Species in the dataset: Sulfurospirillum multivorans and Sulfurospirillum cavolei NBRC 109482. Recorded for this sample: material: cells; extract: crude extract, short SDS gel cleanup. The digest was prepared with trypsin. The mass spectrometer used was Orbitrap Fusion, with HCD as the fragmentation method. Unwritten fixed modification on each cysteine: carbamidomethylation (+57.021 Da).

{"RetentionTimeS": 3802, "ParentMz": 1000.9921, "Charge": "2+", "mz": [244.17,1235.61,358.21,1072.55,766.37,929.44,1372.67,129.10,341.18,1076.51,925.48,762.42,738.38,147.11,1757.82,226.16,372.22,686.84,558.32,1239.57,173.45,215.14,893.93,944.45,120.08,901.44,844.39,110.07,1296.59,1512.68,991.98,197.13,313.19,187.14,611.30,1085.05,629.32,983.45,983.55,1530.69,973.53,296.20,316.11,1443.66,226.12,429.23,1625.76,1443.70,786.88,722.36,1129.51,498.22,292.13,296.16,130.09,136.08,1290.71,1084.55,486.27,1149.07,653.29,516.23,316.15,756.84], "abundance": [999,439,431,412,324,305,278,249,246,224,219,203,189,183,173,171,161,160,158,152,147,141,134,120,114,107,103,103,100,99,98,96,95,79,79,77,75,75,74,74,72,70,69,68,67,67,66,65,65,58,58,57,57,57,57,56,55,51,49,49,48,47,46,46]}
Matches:
- ITVDEAHYFYGFSINPK | 0.99
Modifications: none; Molecular formula: C95H133N21O27; Matched intensity: 86%; Protein: CRISPR-associated protein Cas7 (SMUL_1142, A0AA86DXU5); Precursor neutral mass: 1999.970 Da; Order not fixed by the main ion series: none
Assigned peaks: 147.11 [y1]; 244.17 [y2]; 358.21 [y3]; 558.32 [y5]; 762.42 [y7]; 925.48 [y8]; 1072.55 [y9]; 1235.61 [y10]; 1372.67 [y11]; 686.84 [y11^2]; 1443.70 [y12]; 722.36 [y12^2]; 786.88 [y13^2]; 844.39 [y14^2]; 893.93 [y15^2]; 944.45 [y16^2]; 215.14 [b2]; 429.23 [b4]; 629.32 [b6]; 766.37 [b7]; 929.44 [b8]; 1076.51 [b9]; 1239.57 [b10]; 1296.59 [b11]; 1443.66 [b12]; 1530.69 [b13]; 1757.82 [b15]; 129.10 [y1-H2O]; 130.09 [y1-NH3]; 226.16 [y2-H2O]; 341.18 [y3-NH3]; 197.13 [b2-H2O]; 296.20 [b3-H2O]; 611.30 [b6-H2O]; 1512.68 [b13-H2O]; 756.84 [b13-H2O^2]; 1625.76 [b14-H2O]; 187.14 [a2]; 738.38 [a7]; 901.44 [a8]; 991.98 [parent-H2O^2]; 292.13 [internal GFS]; 316.11 [internal DEA]; 316.15 [internal TVD]; 110.07 [immonium H]; 120.08 [immonium F]; 136.08 [immonium Y]
Probable co-eluting peptide: VGSGSTTLEGEVDDAKYGFIATTTLNPQK/3 at m/z 1000.50, with 372.22 [y3]; 486.27 [y4]; 973.53 [y9]; 1290.71 [y12]